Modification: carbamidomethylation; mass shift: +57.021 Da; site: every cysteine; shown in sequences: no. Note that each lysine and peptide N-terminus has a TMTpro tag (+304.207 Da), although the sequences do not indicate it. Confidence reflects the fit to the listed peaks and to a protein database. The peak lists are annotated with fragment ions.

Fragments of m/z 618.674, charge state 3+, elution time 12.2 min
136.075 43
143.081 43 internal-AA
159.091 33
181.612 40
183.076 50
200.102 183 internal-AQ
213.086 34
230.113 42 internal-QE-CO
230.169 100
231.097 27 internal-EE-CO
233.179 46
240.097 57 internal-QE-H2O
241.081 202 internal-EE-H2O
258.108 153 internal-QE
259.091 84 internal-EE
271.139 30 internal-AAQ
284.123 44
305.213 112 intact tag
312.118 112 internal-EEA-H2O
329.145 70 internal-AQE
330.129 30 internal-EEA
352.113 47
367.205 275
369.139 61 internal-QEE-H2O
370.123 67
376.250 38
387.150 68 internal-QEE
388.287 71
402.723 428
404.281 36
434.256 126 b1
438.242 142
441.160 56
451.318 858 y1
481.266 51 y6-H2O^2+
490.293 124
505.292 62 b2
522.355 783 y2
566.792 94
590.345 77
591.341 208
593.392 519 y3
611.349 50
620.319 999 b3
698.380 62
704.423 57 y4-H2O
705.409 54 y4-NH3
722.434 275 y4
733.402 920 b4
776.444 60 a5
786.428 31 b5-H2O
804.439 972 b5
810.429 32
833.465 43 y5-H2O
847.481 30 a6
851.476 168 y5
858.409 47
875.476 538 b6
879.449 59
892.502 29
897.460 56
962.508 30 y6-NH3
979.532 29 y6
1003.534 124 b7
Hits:
  EADLAAQEEAAK [99%]
Modified residues: only the fixed ones
Formula: C67[13C]14H134N16[15N]4O28
Bond coverage: 11 of 11
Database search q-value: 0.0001
Protein: Large ribosomal subunit protein uL11m (MRPL11, Q9Y3B7)
Location: 180-191
Protein's organism: Homo sapiens
Neutral mass: 1853.000 Da
Stretches of unproven order: none

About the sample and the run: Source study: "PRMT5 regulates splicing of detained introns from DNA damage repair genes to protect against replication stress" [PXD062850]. Source organism: Homo sapiens. The sample: material: Merkel cell carcinoma cells. Proteolytic enzyme: trypsin. Instrument = Orbitrap Eclipse; fragmentation = HCD.